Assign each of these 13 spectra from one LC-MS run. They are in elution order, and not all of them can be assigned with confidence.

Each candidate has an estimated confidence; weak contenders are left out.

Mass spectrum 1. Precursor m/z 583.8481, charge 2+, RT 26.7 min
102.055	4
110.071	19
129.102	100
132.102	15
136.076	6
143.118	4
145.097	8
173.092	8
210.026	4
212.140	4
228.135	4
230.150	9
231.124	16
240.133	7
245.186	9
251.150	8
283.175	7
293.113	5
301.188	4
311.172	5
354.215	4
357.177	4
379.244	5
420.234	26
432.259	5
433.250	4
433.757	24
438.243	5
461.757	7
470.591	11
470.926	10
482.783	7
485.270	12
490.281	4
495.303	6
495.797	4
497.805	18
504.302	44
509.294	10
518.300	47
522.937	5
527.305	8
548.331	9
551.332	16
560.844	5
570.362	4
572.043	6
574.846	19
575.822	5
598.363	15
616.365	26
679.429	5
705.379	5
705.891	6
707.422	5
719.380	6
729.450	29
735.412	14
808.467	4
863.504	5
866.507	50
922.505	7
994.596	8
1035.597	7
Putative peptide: ATKHLKEGGLL
Confidence in the match: 99%
PTMs: none | Molecular formula: C52H91N15O15 | Calculated mass: 1165.6819 Da | Error: -0.2 ppm | Intensity explained: 58% | Cleavages seen: 10 of 10 | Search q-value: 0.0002 | Protein match: Dihydropteridine reductase (QDPR, P09417)
Annotation: 132.102 y1, 245.186 y2, 616.365 y6, 729.450 y7, 866.507 y8, 433.757 y8 2+, 994.596 y9, 497.805 y9 2+, 548.331 y10 2+, 173.092 b2, 301.188 b3, 438.243 b4, 551.332 b5, 679.429 b6, 808.467 b7, 433.250 b8 2+, 922.505 b9, 461.757 b9 2+, 1035.597 b10, 518.300 b10 2+, 598.363 y6-H2O, 283.175 b3-H2O, 420.234 b4-H2O, 509.294 b10-H2O 2+, 145.097 a2, 574.846 precursor-H2O 2+, 212.140 int(TK-H2O), 228.135 int(GGL), 230.150 int(TK), 251.150 int(HL), 357.177 int(EGGL), 379.244 int(KHL), 102.055 E immonium, 110.071 H immonium

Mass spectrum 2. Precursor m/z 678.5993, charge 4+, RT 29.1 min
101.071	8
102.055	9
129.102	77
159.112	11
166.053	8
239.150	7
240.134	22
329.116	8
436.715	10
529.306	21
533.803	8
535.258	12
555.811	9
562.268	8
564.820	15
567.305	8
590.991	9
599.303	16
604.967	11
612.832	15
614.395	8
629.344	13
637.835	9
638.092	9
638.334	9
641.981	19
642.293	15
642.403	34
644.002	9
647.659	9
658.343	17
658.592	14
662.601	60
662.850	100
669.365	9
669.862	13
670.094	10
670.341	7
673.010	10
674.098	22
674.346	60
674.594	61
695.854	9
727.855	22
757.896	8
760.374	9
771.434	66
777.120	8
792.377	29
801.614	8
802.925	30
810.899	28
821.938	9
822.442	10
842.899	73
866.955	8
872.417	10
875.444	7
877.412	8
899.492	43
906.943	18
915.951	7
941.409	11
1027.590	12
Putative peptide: RVVSSIEQKTEGAEKKQQM[+15.9949]AREY
Confidence in the match: 90%
PTMs: oxidation on M19 | Molecular formula: C113H191N35O40S | Calculated mass: 2710.3708 Da | Error: -1.0 ppm | Intensity explained: 65% | Cleavages seen: 9 of 22 | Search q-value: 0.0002 | Protein match: 14-3-3 protein zeta/delta (YWHAZ, P63104)
Annotation: 941.409 y7, 535.258 y8 2+, 599.303 y9 2+, 727.855 y12 2+, 792.377 y13 2+, 842.899 y14 2+, 562.268 y14 3+, 906.943 y15 2+, 604.967 y15 3+, 647.659 y16 3+, 529.306 b5, 771.434 b7, 899.492 b8, 1027.590 b9, 564.820 b10 2+, 629.344 b11 2+, 757.896 b14 2+, 821.938 b15 2+, 590.991 b16 3+, 877.412 y7-CH4SO, 567.305 y9-CH4SO 2+, 695.854 y12-CH4SO 2+, 760.374 y13-CH4SO 2+, 810.899 y14-CH4SO 2+, 239.150 b2-NH3, 555.811 b10-H2O 2+, 662.601 precursor-CH4SO 4+, 674.098 precursor-H2O 4+, 674.346 precursor-NH3 4+, 101.071 Q immonium, 102.055 E immonium, 662.850 precursor-CH4SO 4+ isotope, 674.594 precursor-NH3 4+ isotope, 822.442 b15 2+ isotope

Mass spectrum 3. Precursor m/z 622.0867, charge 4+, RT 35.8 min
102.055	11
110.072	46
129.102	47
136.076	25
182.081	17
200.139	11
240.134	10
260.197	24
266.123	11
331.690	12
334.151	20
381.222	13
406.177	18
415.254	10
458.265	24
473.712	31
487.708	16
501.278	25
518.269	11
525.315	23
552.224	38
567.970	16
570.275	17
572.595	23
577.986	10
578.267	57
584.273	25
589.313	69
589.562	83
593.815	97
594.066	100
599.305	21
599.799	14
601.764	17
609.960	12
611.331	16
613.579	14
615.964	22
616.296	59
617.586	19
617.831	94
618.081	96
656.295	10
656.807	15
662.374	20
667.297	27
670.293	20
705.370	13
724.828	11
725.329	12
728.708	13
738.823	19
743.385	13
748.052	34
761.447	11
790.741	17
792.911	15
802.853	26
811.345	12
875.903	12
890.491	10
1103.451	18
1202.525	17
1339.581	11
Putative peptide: KRQLEEAEEEATRANASRRKL
Confidence in the match: 90%
PTMs: none | Molecular formula: C101H177N37O36 | Calculated mass: 2484.3157 Da | Error: +0.8 ppm | Intensity explained: 20% | Cleavages seen: 5 of 20 | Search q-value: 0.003 | Protein match: Myosin-10 (MYH10, P35580)
Annotation: 260.197 y2, 415.254 y11 3+, 458.265 y12 3+, 501.278 y13 3+, 567.970 y15 3+, 200.139 y3-NH3 2+, 617.586 precursor-H2O 4+, 617.831 precursor-NH3 4+, 102.055 E immonium, 618.081 precursor-NH3 4+ isotope

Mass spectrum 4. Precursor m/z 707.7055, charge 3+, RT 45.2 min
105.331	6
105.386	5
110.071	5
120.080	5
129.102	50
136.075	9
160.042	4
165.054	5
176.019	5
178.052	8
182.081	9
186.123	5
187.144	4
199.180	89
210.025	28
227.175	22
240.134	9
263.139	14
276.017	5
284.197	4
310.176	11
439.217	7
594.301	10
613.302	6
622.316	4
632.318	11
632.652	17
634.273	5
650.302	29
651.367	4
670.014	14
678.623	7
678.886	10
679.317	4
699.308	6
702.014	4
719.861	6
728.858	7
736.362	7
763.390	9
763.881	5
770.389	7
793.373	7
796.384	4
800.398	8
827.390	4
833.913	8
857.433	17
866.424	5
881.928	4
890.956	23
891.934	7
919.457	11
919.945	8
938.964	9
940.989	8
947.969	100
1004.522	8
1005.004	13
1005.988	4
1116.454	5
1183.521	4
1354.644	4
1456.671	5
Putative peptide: IIGGPGSGKGTQC[+57.0215]EKLVEKY
Confidence in the match: 99%
PTMs: carbamidomethylation on C13 | Molecular formula: C92H153N25O30S | Calculated mass: 2120.0936 Da | Error: +0.5 ppm | Intensity explained: 50% | Cleavages seen: 10 of 19 | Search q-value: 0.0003 | Protein match: Adenylate kinase isoenzyme 5 (AK5, Q9Y6K8)
Annotation: 182.081 y1, 310.176 y2, 439.217 y3, 651.367 y5, 1354.644 y11, 770.389 y13 2+, 890.956 y16 2+, 919.457 y17 2+, 947.969 y18 2+, 632.318 y18 3+, 1004.522 y19 2+, 670.014 y19 3+, 227.175 b2, 284.197 b3, 833.913 y15-NH3 2+, 881.928 y16-H2O 2+, 938.964 y18-H2O 2+, 199.180 a2, 186.123 int(GK), 136.075 Y immonium, 632.652 y18 3+ isotope

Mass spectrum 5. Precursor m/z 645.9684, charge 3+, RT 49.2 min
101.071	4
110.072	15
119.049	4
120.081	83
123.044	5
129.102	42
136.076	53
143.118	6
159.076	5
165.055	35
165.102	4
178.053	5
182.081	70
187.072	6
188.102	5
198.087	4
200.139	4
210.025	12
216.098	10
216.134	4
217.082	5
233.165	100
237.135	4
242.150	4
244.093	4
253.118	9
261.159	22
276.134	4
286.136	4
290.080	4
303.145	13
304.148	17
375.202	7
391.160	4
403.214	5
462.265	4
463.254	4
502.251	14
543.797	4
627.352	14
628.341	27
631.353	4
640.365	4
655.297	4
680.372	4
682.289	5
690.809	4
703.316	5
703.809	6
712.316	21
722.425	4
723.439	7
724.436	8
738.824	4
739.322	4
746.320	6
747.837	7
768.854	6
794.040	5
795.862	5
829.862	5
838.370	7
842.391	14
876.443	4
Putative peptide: FINTSKGQKC[+57.0215]EFQDAY
Confidence in the match: 90%
PTMs: carbamidomethylation on C10 | Molecular formula: C85H126N22O28S | Calculated mass: 1934.8833 Da | Error: +0.1 ppm | Intensity explained: 53% | Cleavages seen: 4 of 15 | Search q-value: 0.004 | Protein match: 60 kDa heat shock protein, mitochondrial (HSPD1, P10809)
Annotation: 182.081 y1, 253.118 y2, 838.370 y14 2+, 261.159 b2, 375.202 b3, 842.391 b14 2+, 829.862 y14-NH3 2+, 233.165 a2, 159.076 int(DA-CO), 187.072 int(DA), 188.102 int(NT-CO), 198.087 int(NT-H2O), 216.098 int(NT), 216.134 int(SK), 244.093 int(QD), 276.134 int(FQ), 290.080 int(C[+57.0215]E), 391.160 int(FQD), 101.071 Q immonium, 120.081 F immonium, 136.076 Y immonium

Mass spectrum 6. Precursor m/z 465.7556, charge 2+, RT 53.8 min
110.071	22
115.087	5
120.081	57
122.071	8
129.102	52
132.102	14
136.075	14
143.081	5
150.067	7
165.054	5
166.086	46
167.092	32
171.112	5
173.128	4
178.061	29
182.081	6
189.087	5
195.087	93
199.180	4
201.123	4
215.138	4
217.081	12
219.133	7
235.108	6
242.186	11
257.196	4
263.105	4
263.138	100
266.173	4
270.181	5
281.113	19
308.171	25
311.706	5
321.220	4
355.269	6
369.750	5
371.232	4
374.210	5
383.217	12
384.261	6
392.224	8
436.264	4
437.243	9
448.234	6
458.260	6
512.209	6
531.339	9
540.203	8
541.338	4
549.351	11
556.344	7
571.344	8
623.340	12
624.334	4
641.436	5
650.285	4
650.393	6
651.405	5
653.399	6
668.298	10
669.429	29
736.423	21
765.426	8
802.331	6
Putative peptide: GHIKITDF
Confidence in the match: 75%
Runners-up: GHIKLTDF (confidence 25%)
Annotation, assuming the first: 166.086 y1, 281.113 y2, 623.340 y5, 736.423 y6, 437.243 y7 2+, 195.087 b2, 308.171 b3, 436.264 b4, 549.351 b5, 650.393 b6, 765.426 b7, 383.217 b7 2+, 263.105 y2-H2O, 531.339 b5-H2O, 266.173 b5-H2O 2+, 374.210 b7-H2O 2+, 167.092 a2, 189.087 int(TD-CO), 215.138 int(IT), 217.081 int(TD), 242.186 int(IK), 355.269 int(IKI), 458.260 int(KITD), 110.071 H immonium, 120.081 F immonium

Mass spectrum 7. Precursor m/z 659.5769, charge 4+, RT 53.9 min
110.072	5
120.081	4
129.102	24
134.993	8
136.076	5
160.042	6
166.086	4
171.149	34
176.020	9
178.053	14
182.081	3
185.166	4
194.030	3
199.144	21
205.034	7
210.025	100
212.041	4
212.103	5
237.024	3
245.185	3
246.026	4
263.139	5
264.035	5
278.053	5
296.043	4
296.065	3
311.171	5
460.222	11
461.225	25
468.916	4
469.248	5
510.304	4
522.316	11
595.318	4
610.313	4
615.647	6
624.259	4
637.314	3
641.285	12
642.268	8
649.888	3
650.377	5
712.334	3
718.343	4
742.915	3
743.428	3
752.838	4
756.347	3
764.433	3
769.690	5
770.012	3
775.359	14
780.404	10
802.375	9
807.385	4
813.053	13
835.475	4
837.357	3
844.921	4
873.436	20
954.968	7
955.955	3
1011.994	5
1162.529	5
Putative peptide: VVIGDENYGEGSSREHAALEPRHL
Confidence in the match: 90%
PTMs: none | Molecular formula: C112H175N35O39 | Calculated mass: 2634.2786 Da | Error: -0.1 ppm | Intensity explained: 31% | Cleavages seen: 11 of 23 | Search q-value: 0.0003 | Protein match: Aconitate hydratase, mitochondrial (ACO2, Q99798)
Annotation: 522.316 y4, 764.433 y6, 835.475 y7, 780.404 y14 2+, 844.921 y15 2+, 873.436 y16 2+, 954.968 y17 2+, 1011.994 y18 2+, 756.347 y20 3+, 1162.529 y21 2+, 775.359 y21 3+, 813.053 y22 3+, 199.144 b2, 171.149 a2, 110.072 H immonium, 136.076 Y immonium

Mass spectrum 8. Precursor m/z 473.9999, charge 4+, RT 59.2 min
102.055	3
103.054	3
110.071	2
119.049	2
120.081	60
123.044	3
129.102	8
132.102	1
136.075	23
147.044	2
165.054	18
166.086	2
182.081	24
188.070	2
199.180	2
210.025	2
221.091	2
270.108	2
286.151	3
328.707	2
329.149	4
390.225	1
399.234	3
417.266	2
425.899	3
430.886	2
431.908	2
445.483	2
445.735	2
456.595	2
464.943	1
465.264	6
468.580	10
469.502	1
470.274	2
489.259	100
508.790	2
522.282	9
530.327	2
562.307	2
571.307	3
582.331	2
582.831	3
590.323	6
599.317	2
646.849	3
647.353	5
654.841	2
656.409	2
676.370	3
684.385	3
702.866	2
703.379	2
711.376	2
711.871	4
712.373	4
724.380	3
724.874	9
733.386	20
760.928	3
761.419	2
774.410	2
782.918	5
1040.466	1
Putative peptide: LRRPPGREAYPGDVFY
Confidence in the match: 90%
PTMs: none | Molecular formula: C87H129N25O23 | Calculated mass: 1891.9693 Da | Error: +0.6 ppm | Intensity explained: 68% | Cleavages seen: 5 of 15 | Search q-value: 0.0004 | Protein match: ATP synthase F(1) complex subunit alpha, mitochondrial (ATP5F1A, P25705)
Annotation: 182.081 y1, 329.149 y2, 417.266 b7 2+, 431.908 b11 3+, 733.386 b13 2+, 489.259 b13 3+, 782.918 b14 2+, 522.282 b14 3+, 571.307 b15 3+, 508.790 b9-NH3 2+, 590.323 b10-NH3 2+, 724.380 b13-H2O 2+, 724.874 b13-NH3 2+, 774.410 b14-NH3 2+, 270.108 int(PGD), 286.151 int(RE), 102.055 E immonium, 120.081 F immonium, 136.075 Y immonium

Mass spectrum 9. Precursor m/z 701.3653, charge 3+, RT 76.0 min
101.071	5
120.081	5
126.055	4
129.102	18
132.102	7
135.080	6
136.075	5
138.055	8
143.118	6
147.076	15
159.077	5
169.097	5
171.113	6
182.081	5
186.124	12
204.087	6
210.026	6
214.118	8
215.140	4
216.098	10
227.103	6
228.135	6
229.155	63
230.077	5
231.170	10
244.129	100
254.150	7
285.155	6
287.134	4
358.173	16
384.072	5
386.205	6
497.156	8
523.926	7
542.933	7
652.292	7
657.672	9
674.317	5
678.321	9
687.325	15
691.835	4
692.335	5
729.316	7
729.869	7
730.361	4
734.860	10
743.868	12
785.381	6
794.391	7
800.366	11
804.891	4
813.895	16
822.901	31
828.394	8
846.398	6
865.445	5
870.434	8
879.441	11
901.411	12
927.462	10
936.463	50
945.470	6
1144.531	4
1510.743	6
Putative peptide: NDSQRQATKDAGTITGLNVL
Confidence in the match: 99%
PTMs: none | Molecular formula: C86H148N28O33 | Calculated mass: 2101.0764 Da | Error: -1.1 ppm | Intensity explained: 37% | Cleavages seen: 12 of 19 | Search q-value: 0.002 | Protein match: Heat shock-related 70 kDa protein 2 (HSPA2, P54652)
Annotation: 132.102 y1, 231.170 y2, 230.077 b2, 729.316 b6, 800.366 b7, 901.411 b8, 1144.531 b10, 687.325 b13 2+, 743.868 b14 2+, 794.391 b15 2+, 822.901 b16 2+, 879.441 b17 2+, 936.463 b18 2+, 678.321 b13-H2O 2+, 734.860 b14-H2O 2+, 785.381 b15-H2O 2+, 813.895 b16-H2O 2+, 870.434 b17-H2O 2+, 927.462 b18-H2O 2+, 285.155 int(GLN), 386.205 int(TGLN), 101.071 Q immonium

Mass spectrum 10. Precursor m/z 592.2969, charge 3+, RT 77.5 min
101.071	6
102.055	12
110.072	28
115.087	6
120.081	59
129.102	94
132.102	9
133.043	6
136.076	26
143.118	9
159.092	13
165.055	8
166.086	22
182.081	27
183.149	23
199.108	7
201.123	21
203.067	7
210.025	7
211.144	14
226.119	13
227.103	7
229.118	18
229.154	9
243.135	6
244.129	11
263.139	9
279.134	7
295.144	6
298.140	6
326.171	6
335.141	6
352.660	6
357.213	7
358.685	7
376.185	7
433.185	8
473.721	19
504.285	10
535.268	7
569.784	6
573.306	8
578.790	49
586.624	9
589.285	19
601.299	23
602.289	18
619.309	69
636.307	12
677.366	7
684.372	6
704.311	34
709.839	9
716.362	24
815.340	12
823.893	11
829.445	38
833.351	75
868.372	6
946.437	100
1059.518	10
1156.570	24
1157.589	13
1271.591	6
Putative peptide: KDLFDPIIEDRHGGY
Confidence in the match: 99%
PTMs: none | Molecular formula: C80H119N21O25 | Calculated mass: 1773.8686 Da | Error: +0.2 ppm | Intensity explained: 76% | Cleavages seen: 12 of 14 | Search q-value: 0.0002 | Protein match: Creatine kinase B-type (CKB, P12277)
Annotation: 182.081 y1, 433.185 y4, 589.285 y5, 295.144 y5 2+, 704.311 y6, 352.660 y6 2+, 833.351 y7, 946.437 y8, 473.721 y8 2+, 1059.518 y9, 1156.570 y10, 578.790 y10 2+, 1271.591 y11, 636.307 y11 2+, 709.839 y12 2+, 823.893 y14 2+, 244.129 b2, 357.213 b3, 504.285 b4, 619.309 b5, 716.362 b6, 358.685 b6 2+, 829.445 b7, 815.340 y7-H2O, 569.784 y10-H2O 2+, 226.119 b2-H2O, 227.103 b2-NH3, 601.299 b5-H2O, 602.289 b5-NH3, 586.624 precursor-NH3 3+, 183.149 int(PI-CO), 201.123 int(DL-CO), 211.144 int(PI), 229.118 int(DL), 243.135 int(IE), 326.171 int(DPI), 376.185 int(DLF), 102.055 E immonium, 110.072 H immonium, 120.081 F immonium, 136.076 Y immonium

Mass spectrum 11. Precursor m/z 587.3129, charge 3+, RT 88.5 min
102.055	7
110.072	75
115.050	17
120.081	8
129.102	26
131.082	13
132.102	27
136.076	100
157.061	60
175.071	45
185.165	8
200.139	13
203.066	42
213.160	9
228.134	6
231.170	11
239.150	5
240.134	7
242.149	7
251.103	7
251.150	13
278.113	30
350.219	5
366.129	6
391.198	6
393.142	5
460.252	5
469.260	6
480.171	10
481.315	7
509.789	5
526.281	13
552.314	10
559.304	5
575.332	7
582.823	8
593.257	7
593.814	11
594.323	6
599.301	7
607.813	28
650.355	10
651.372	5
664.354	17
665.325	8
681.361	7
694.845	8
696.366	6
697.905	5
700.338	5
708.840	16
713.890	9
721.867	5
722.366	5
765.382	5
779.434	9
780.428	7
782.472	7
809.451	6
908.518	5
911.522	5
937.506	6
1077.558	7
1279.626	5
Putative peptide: SDYNIQKESTLHLVL
Confidence in the match: 99%
PTMs: none | Molecular formula: C78H126N20O26 | Calculated mass: 1758.9152 Da | Error: +0.9 ppm | Intensity explained: 57% | Cleavages seen: 10 of 14 | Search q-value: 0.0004
Annotation: 132.102 y1, 231.170 y2, 481.315 y4, 782.472 y7, 911.522 y8, 697.905 y12 2+, 779.434 y13 2+, 203.066 b2, 366.129 b3, 480.171 b4, 593.257 b5, 1279.626 b11, 708.840 b12 2+, 765.382 b13 2+, 213.160 y2-H2O, 575.332 y10-H2O 2+, 175.071 a2, 200.139 int(NI-CO), 228.134 int(NI), 242.149 int(IQ), 251.150 int(LH), 278.113 int(YN), 350.219 int(HLV), 391.198 int(YNI), 393.142 int(DYN), 102.055 E immonium, 110.072 H immonium, 136.076 Y immonium

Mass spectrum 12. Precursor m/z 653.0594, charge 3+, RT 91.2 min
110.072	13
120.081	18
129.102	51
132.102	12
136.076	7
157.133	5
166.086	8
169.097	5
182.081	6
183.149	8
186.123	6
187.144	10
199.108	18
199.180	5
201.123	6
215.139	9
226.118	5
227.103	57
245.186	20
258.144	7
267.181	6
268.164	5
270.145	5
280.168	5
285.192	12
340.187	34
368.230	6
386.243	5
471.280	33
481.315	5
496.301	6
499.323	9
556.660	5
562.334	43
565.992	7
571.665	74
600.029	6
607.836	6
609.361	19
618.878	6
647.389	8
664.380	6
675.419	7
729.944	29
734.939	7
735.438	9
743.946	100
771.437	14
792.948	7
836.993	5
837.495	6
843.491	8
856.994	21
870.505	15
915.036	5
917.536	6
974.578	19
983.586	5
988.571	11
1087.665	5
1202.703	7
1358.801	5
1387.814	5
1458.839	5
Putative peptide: KGVTIASGGVLPRIHPELL
Confidence in the match: 99%
PTMs: none | Molecular formula: C89H153N25O24 | Calculated mass: 1956.1520 Da | Error: +2.2 ppm | Intensity explained: 59% | Cleavages seen: 14 of 18 | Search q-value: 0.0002 | Protein match: Core histone macro-H2A.2 (MACROH2A2, Q9P0M6)
Annotation: 132.102 y1, 245.186 y2, 471.280 y4, 974.578 y8, 1087.665 y9, 1387.814 y13, 1458.839 y14, 836.993 y16 2+, 915.036 y18 2+, 186.123 b2, 285.192 b3, 386.243 b4, 499.323 b5, 771.437 b9, 870.505 b10, 983.586 b11, 618.878 b13 2+, 675.419 b14 2+, 743.946 b15 2+, 856.994 b17 2+, 169.097 b2-NH3, 267.181 b3-H2O, 268.164 b3-NH3, 368.230 b4-H2O, 481.315 b5-H2O, 734.939 b15-H2O 2+, 735.438 b15-NH3 2+, 647.389 precursor-NH3 3+, 187.144 int(TI-CO), 199.108 int(PE-CO), 201.123 int(VT), 215.139 int(TI), 227.103 int(PE), 258.144 int(GVT), 340.187 int(PEL), 110.072 H immonium, 837.495 y16 2+ isotope

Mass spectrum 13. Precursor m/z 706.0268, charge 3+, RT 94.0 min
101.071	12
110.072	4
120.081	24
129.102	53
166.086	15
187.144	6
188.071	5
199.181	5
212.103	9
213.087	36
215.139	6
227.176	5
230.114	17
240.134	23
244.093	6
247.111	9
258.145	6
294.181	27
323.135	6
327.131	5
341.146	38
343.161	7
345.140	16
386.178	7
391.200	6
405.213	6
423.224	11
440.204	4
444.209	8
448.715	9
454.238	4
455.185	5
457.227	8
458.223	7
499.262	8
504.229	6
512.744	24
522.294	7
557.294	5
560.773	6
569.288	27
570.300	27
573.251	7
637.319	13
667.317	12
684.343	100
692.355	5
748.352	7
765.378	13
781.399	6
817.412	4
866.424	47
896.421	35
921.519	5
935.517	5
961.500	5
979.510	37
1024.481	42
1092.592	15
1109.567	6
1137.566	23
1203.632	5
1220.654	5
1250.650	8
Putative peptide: DNRIANPDQLLTQDVEKF
Confidence in the match: 99%
PTMs: none | Molecular formula: C91H146N26O32 | Calculated mass: 2115.0596 Da | Error: -0.5 ppm | Intensity explained: 87% | Cleavages seen: 15 of 17 | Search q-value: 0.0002 | Protein match: ATP-binding cassette sub-family D member 3 (ABCD3, P28288)
Annotation: 166.086 y1, 294.181 y2, 423.224 y3, 522.294 y4, 637.319 y5, 765.378 y6, 866.424 y7, 979.510 y8, 1092.592 y9, 1220.654 y10, 386.178 b3, 499.262 b4, 570.300 b5, 684.343 b6, 781.399 b7, 391.200 b7 2+, 896.421 b8, 448.715 b8 2+, 1024.481 b9, 512.744 b9 2+, 1137.566 b10, 569.288 b10 2+, 1250.650 b11, 405.213 y3-H2O, 748.352 y6-NH3, 961.500 y8-H2O, 1203.632 y10-NH3, 667.317 b6-NH3, 440.204 b8-NH3 2+, 504.229 b9-NH3 2+, 560.773 b10-NH3 2+, 1109.567 a10, 187.144 int(LT-CO), 199.181 int(LL-CO), 212.103 int(NP), 213.087 int(PD), 215.139 int(LT), 227.176 int(LL), 230.114 int(TQ), 240.134 int(EK-H2O), 244.093 int(DQ), 258.145 int(EK), 327.131 int(NPD), 341.146 int(PDQ), 343.161 int(QDV), 345.140 int(TQD), 444.209 int(TQDV), 455.185 int(NPDQ), 458.223 int(LTQD), 101.071 Q immonium, 120.081 F immonium

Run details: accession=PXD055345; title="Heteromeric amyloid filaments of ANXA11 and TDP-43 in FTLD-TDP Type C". Taxon: Homo sapiens. Sample details: material: prefrontal cortex, sarkosyl-insoluble filament extract; clinical group: FTLD-TDP type C; extract: sarkosyl-insoluble, chymotrypsin digest; fraction: 3. The proteins underwent chymotrypsin digestion. Recorded with HCD fragmentation (instrument: Q Exactive Plus).